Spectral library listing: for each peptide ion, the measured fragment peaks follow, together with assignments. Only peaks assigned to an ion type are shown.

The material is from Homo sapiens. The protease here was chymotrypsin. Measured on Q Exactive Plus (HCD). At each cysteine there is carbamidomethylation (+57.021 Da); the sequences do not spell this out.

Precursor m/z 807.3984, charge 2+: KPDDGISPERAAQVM
101.071 20 Imm-Q
102.055 13 Imm-E
226.154 38 b2
323.172 17 b3-18
341.181 15 b3
357.178 15 b7^2
456.205 33 b4
619.302 16 b12^2
683.341 52 b13^2
713.348 14 b7
732.872 51 b14^2
743.349 26 y14^2
798.394 45 p-18^2
798.892 100 p-17^2
901.452 32 y8
988.486 57 y9
1158.589 55 y11
1273.619 29 y12
1388.645 29 y13
1485.690 42 y14
ID confidence: high